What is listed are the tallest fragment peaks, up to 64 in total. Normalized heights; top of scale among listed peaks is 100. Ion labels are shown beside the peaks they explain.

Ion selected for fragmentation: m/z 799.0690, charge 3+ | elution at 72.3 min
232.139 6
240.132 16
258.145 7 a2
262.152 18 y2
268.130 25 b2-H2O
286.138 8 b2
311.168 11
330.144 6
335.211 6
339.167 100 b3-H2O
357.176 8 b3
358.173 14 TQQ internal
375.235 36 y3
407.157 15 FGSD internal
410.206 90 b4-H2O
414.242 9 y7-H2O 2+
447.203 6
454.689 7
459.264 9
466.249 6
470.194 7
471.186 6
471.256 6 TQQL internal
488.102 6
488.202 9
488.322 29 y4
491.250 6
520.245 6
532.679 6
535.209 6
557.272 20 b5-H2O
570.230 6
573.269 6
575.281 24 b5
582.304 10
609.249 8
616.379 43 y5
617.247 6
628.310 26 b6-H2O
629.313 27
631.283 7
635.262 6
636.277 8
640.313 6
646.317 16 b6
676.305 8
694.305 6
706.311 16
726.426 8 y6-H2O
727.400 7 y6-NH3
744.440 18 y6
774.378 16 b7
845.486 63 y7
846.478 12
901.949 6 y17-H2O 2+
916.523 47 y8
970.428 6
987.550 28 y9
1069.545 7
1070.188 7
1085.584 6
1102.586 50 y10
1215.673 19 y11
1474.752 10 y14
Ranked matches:
  [Carbamidomethyl]-EVAAFAQFGSDLDAATQQLLSR | long shot, 35%
  E[Carbamidomethyl]VAAFAQFGSDLDAATQQLLSR | long shot, 25%
The site of the modification is ambiguous.
Measured neutral mass: 2394.185 Da

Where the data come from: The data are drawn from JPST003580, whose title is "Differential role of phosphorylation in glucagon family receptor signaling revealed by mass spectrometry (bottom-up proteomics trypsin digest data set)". Origin (species): Homo sapiens. Sample details: strain: FreeStyle 293-F; material: cells; treatment: vehicle (DMSO); time: 10 min. For digestion, trypsin was used.